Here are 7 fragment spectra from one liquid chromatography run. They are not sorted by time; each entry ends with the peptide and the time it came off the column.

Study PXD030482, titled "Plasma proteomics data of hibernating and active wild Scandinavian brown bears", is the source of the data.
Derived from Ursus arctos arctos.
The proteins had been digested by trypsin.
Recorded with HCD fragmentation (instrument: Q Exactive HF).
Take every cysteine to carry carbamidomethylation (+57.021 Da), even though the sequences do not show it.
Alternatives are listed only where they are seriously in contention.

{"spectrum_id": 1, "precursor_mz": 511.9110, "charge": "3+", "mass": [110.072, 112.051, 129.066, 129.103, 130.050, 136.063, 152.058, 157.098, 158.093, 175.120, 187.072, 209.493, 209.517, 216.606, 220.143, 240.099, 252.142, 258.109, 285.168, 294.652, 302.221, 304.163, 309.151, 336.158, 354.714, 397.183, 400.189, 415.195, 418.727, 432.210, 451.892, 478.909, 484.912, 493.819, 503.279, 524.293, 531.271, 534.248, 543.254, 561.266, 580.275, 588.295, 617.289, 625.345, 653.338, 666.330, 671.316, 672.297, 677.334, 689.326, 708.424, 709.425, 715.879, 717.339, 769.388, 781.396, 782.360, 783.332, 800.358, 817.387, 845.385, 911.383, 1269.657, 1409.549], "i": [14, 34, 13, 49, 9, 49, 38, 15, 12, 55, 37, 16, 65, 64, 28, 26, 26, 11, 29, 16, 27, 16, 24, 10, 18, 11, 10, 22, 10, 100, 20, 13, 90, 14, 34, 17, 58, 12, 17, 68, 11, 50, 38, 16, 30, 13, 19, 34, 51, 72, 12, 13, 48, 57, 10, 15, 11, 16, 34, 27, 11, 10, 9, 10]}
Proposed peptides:
1. RQM[+15.9949]VGEQQEQER - firm
What each peak is:
129.103: int VG-CO
157.098: int VG
158.093: y1-NH3
175.120: y1
187.072: int GE
216.606: b3^2
240.099: int EQ-H2O
258.109: int EQ
285.168: b2
294.652: b5^2
304.163: y2
336.158: y5-H2O^2
400.189: y6-H2O^2
415.195: y3-NH3
432.210: b3
503.279: a4
524.293: b5-CH4SO
531.271: b4
543.254: y4-H2O
561.266: y4
588.295: b5
653.338: b6-CH4SO
671.316: y5-H2O
672.297: y5-NH3
689.326: y5
717.339: b6
781.396: b7-CH4SO
800.358: y6-NH3
817.387: y6
Elution time: 16.8 minutes

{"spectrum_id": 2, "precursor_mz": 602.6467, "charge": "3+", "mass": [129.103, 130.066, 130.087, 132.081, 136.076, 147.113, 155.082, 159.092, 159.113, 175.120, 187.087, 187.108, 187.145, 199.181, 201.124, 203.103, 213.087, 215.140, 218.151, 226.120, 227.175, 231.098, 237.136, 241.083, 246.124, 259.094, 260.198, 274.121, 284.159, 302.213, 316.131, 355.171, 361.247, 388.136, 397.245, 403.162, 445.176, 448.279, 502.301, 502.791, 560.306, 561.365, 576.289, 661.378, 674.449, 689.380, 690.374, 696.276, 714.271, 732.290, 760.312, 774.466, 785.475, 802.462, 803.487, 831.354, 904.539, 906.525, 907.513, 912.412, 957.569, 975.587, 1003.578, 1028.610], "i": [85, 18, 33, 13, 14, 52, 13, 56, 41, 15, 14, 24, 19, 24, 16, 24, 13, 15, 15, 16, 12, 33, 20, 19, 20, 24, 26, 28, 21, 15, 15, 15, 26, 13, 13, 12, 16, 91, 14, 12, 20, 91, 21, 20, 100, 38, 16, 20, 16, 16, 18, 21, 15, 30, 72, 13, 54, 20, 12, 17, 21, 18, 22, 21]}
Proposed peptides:
1. VSWEEEAATELLSTLK - firm
What each peak is:
129.103: y1-H2O
130.087: y1-NH3
147.113: y1
159.092: W immonium
159.113: a2
187.108: b2
187.145: int TL-CO
199.181: int LL-CO
201.124: int LS
203.103: int TE-CO
213.087: int TE-H2O
215.140: int TL
227.175: int LL
231.098: int TE
241.083: int EE-H2O
246.124: int SW-CO
259.094: int EE
260.198: y2
274.121: int SW
316.131: int WE
361.247: y3
388.136: int EEE
403.162: int SWE
445.176: int WEE
448.279: y4
561.365: y5
674.449: y6
760.312: b6
785.475: y7-H2O
803.487: y7
831.354: b7
904.539: y8
957.569: y9-H2O
975.587: y9
1028.610: y10-H2O
Elution time: 43.6 minutes

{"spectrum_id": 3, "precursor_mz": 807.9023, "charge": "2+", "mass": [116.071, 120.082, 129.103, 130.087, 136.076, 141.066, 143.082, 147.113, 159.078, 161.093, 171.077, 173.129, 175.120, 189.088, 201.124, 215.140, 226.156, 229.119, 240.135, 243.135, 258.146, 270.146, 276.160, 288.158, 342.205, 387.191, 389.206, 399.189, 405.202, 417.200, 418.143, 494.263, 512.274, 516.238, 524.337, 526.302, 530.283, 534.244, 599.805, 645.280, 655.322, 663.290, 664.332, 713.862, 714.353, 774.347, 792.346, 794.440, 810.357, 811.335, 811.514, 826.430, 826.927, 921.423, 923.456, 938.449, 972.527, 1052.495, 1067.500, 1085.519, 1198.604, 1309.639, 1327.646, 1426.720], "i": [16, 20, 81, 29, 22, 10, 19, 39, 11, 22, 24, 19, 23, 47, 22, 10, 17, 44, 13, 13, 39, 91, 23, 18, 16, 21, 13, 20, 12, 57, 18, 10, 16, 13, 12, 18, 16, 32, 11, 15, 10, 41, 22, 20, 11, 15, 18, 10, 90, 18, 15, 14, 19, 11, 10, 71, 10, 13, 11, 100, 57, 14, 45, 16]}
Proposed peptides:
1. STVELFKFEEEEK - firm
What each peak is:
120.082: F immonium
129.103: y1-H2O
130.087: y1-NH3
147.113: y1
161.093: a2
171.077: b2-H2O
173.129: int TV-CO
189.088: b2
201.124: int TV
215.140: int EL-CO
229.119: int VE
243.135: int EL
258.146: y2-H2O
270.146: b3-H2O
276.160: y2
288.158: b3
342.205: int VEL
387.191: y3-H2O
389.206: a4
399.189: b4-H2O
405.202: y3
417.200: b4
512.274: b5-H2O
516.238: y4-H2O
530.283: b5
534.244: y4
599.805: y9^2
645.280: y5-H2O
655.322: y10-H2O^2
663.290: y5
664.332: y10^2
713.862: y11^2
792.346: y6-H2O
810.357: y6
921.423: y7-NH3
938.449: y7
1067.500: y8-H2O
1085.519: y8
1198.604: y9
1309.639: y10-H2O
1327.646: y10
1426.720: y11
Elution time: 29.8 minutes

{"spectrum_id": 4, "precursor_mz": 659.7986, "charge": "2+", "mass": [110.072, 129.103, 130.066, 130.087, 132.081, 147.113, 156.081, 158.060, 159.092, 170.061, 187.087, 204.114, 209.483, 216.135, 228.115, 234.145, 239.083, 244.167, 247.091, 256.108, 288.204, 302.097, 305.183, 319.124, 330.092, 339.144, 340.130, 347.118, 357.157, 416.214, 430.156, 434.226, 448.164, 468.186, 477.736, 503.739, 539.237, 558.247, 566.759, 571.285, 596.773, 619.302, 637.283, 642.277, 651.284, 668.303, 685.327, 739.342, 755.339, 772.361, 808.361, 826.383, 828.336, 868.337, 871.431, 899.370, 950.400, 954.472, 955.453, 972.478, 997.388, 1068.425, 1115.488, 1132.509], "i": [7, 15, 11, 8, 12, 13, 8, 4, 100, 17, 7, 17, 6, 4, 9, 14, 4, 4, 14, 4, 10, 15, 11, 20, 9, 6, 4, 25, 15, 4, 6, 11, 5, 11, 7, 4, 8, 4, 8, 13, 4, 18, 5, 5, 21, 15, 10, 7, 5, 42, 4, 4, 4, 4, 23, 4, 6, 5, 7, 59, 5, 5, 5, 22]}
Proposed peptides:
1. WCTVSNHEASK - firm
What each peak is:
110.072: H immonium
129.103: y1-H2O
130.087: y1-NH3
147.113: y1
159.092: W immonium
216.135: y2-H2O
234.145: y2
305.183: y3
319.124: a2
339.144: int SNH
347.118: b2
416.214: y4-H2O
430.156: b3-H2O
434.226: y4
448.164: b3
468.186: int SNHE
477.736: y9-H2O^2
558.247: y10-NH3^2
566.759: y10^2
571.285: y5
651.284: prec-NH3^2
668.303: y6-NH3
685.327: y6
755.339: y7-NH3
772.361: y7
868.337: b7-NH3
871.431: y8
954.472: y9-H2O
955.453: y9-NH3
972.478: y9
997.388: b8-NH3
1068.425: b9-NH3
1115.488: y10-NH3
1132.509: y10
Elution time: 18.5 minutes

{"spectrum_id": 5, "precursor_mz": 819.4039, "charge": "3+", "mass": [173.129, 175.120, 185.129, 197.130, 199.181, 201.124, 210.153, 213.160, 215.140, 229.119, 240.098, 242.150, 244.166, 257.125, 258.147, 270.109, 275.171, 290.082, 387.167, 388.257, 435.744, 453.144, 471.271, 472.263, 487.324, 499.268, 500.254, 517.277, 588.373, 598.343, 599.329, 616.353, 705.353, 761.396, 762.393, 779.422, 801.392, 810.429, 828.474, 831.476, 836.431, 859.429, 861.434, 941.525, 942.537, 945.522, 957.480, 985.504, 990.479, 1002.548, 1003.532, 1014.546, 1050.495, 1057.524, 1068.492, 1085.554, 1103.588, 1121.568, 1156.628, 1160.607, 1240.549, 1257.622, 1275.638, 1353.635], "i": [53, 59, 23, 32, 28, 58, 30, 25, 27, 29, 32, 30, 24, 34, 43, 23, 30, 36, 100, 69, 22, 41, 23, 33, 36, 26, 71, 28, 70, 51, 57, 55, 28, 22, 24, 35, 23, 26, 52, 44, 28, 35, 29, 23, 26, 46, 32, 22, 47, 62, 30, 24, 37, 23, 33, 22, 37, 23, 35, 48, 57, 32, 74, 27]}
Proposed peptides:
1. QQFLVYCEIDGTGNGWTVLQK - firm
What each peak is:
173.129: int TV-CO
201.124: int TV
213.160: int LV
229.119: int ID
240.098: b2-NH3
242.150: int LQ
244.166: y4^2
257.125: b2
258.147: y2-NH3
275.171: y2
290.082: int CE
387.167: b3-NH3
388.257: y3
453.144: int YCE
487.324: y4
499.268: b4-H2O
500.254: b4-NH3
517.277: b4
588.373: y5
598.343: b5-H2O
599.329: b5-NH3
616.353: b5
761.396: b6-H2O
762.393: b6-NH3
779.422: b6
831.476: y7
945.522: y8
985.504: y9-NH3
1002.548: y9
1068.492: b8
1103.588: y10
1160.607: y11
1257.622: y12-H2O
1275.638: y12
1353.635: b11
Elution time: 37.9 minutes

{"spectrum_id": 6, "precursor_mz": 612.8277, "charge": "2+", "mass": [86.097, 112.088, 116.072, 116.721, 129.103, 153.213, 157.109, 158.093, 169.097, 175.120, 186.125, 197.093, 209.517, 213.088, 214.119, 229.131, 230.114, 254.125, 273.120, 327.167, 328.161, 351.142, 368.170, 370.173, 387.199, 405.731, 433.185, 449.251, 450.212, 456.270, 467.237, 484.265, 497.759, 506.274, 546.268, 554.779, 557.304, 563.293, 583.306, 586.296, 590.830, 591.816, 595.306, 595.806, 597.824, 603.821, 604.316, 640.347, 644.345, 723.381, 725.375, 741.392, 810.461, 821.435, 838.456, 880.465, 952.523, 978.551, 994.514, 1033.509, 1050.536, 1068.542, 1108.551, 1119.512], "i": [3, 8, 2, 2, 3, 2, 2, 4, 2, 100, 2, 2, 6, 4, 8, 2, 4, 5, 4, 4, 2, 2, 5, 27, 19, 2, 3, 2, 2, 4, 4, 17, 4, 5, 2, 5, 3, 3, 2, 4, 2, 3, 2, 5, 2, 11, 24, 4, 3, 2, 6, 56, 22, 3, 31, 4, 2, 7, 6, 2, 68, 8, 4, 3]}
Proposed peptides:
1. VNNRPSGIPDR - firm
What each peak is:
86.097: L/I immonium
112.088: R-NH3 immonium
157.109: y1-H2O
158.093: y1-NH3
175.120: y1
186.125: a2
197.093: b2-NH3
213.088: int PD
214.119: b2
273.120: y2-NH3
328.161: b3
370.173: y3-NH3
387.199: y3
449.251: y8^2
456.270: a4
467.237: b4-NH3
484.265: b4
497.759: y9-NH3^2
506.274: y9^2
554.779: y10-NH3^2
557.304: y5
563.293: y10^2
603.821: prec-H2O^2
604.316: prec-NH3^2
644.345: y6
723.381: y7-H2O
725.375: b7
741.392: y7
810.461: a8
821.435: b8-NH3
838.456: b8
880.465: y8-NH3
994.514: y9-NH3
1033.509: b10-NH3
1050.536: b10
1108.551: y10-NH3
Elution time: 18.5 minutes

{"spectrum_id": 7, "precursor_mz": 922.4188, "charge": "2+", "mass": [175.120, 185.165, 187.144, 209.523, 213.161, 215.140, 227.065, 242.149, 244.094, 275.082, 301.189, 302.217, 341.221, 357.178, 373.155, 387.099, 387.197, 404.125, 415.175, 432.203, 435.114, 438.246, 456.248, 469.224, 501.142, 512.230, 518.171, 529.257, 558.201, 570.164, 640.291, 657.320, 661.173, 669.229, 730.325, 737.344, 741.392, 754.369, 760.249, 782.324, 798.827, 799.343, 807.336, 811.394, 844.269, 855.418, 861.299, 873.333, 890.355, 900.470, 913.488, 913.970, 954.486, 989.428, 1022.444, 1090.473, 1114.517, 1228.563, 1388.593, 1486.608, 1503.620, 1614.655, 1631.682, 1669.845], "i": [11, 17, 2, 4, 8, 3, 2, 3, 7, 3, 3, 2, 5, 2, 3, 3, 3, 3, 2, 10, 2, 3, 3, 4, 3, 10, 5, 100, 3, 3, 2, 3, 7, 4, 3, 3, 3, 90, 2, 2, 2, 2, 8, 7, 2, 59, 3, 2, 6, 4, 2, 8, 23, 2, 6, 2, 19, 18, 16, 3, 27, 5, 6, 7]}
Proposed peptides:
1. VIQDCNCVTPQPPCR - firm
What each peak is:
175.120: y1
185.165: a2
213.161: b2
244.094: int QD
275.082: int CN
341.221: b3
357.178: int IQD
404.125: int QDC
415.175: y3-NH3
432.203: y3
435.114: int CNC
456.248: b4
512.230: y4-NH3
518.171: int QDCN
529.257: y4
640.291: y5-NH3
657.320: y5
730.325: b6
737.344: y6-NH3
754.369: y6
807.336: y13-H2O^2
855.418: y7
873.333: b7-NH3
890.355: b7
954.486: y8
989.428: b8
1090.473: b9
1114.517: y9
1228.563: y10
1388.593: y11
1486.608: y12-NH3
1503.620: y12
1614.655: y13-NH3
1631.682: y13
Elution time: 22.4 minutes